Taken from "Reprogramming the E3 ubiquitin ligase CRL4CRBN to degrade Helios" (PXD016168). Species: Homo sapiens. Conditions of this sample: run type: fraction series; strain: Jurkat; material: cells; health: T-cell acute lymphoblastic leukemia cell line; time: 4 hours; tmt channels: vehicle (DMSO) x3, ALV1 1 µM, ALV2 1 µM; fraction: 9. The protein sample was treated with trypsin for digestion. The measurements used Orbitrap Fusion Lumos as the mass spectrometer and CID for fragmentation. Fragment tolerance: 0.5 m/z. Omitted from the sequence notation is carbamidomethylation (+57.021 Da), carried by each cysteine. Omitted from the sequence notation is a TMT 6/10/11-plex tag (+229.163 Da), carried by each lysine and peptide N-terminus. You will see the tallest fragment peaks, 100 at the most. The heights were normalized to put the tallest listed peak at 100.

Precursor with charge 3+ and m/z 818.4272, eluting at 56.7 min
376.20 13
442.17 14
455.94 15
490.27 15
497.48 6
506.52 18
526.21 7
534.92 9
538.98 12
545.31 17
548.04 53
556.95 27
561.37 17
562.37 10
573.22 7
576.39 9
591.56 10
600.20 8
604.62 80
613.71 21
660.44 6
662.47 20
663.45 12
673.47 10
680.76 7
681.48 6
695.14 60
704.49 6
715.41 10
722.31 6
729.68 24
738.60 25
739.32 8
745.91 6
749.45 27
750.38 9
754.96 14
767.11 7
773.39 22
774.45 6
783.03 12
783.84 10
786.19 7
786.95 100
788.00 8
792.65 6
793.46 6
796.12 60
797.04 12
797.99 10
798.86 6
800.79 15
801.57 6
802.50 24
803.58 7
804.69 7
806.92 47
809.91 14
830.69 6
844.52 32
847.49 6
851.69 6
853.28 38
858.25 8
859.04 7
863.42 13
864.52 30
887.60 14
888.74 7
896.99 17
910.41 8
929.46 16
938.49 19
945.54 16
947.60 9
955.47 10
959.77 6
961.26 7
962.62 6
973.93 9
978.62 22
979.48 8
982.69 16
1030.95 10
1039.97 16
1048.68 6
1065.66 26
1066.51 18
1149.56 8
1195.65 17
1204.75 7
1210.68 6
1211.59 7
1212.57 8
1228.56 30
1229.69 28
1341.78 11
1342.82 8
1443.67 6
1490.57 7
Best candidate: SLDVEHTTLYSNN(deam)STANK
Est. probability: 55%
Other candidates: SLDVEHTTLYSN(deam)NSTANK [45%]
From protein: KAT8 regulatory NSL complex subunit 1 (KANSL1, Q7Z3B3) | Protein positions: 214-231
Assigned peaks under the best match: b10++ 695.14; b13++ 853.28; y9+ 1228.56; y6+ 864.52; y9+ 13C 1229.69; y5+ 749.45; b8++ 556.95; y8+ 1065.66; b11++ 738.60; b11-H2O++ 729.68; y7+ 978.62; b5+ 773.39; b9++ 613.71; y4+ 662.47; y8+ 13C 1066.51; b7++ 506.52; y3+ 561.37; b3+ 545.31; b17++ 1039.97; b16++ 982.69; y2+ 490.27; b6++ 455.94; b14-H2O++ 887.60; y1+ 376.20; y10+ 1341.78; y15++ 955.47; y5+ 13C 750.38; b6+ 910.41; y7+ 13C 979.48; y10+ 13C 1342.82; y9-NH3+ 1211.59; b5+ 13C 774.45; y6-NH3+ 847.49; y9-H2O+ 1210.68